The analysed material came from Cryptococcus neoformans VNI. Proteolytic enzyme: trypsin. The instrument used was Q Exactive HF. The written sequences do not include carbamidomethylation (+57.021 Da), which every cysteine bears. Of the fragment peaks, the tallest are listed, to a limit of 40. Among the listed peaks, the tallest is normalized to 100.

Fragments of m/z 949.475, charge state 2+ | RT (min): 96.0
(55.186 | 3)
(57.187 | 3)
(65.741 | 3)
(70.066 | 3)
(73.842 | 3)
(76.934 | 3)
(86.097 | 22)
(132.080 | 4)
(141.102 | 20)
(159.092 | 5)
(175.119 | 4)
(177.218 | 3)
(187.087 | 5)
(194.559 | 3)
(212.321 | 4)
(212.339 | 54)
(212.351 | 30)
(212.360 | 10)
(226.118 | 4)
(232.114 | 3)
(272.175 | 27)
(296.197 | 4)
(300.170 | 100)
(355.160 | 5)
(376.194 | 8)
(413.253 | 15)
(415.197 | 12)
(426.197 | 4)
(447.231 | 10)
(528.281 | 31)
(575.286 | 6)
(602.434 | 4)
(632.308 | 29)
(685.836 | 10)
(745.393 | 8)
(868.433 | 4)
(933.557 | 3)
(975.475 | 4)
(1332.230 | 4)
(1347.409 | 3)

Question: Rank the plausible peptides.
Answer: {"IWLDPQEAAEIGQANSR": "very strong"}

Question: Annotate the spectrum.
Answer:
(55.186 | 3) unknown
(57.187 | 3) unknown
(65.741 | 3) unknown
(70.066 | 3) Imm-P
(73.842 | 3) unknown
(76.934 | 3) unknown
(86.097 | 22) Imm-L/I
(132.080 | 4) unknown
(141.102 | 20) unknown
(159.092 | 5) Imm-W
(175.119 | 4) y1
(177.218 | 3) unknown
(187.087 | 5) unknown
(194.559 | 3) unknown
(212.321 | 4) unknown
(212.339 | 54) unknown
(212.351 | 30) unknown
(212.360 | 10) unknown
(226.118 | 4) PQ internal
(232.114 | 3) unknown
(272.175 | 27) a2
(296.197 | 4) unknown
(300.170 | 100) b2
(355.160 | 5) PQE internal
(376.194 | 8) y3
(413.253 | 15) b3
(415.197 | 12) WLD internal
(426.197 | 4) PQEA internal
(447.231 | 10) y4
(528.281 | 31) b4
(575.286 | 6) y5
(602.434 | 4) unknown
(632.308 | 29) y6
(685.836 | 10) y13²⁺
(745.393 | 8) y7
(868.433 | 4) unknown
(933.557 | 3) unknown
(975.475 | 4) unknown
(1332.230 | 4) unknown
(1347.409 | 3) unknown

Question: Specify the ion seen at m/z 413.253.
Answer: That peak, m/z 413.253, is b3: the first 3 residues (IWL), charge 1+.

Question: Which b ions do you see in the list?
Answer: b2, b3 and b4.

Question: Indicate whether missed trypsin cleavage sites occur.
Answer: No site was missed.

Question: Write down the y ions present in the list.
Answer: y1, y3, y4, y5, y6, y7 and y13.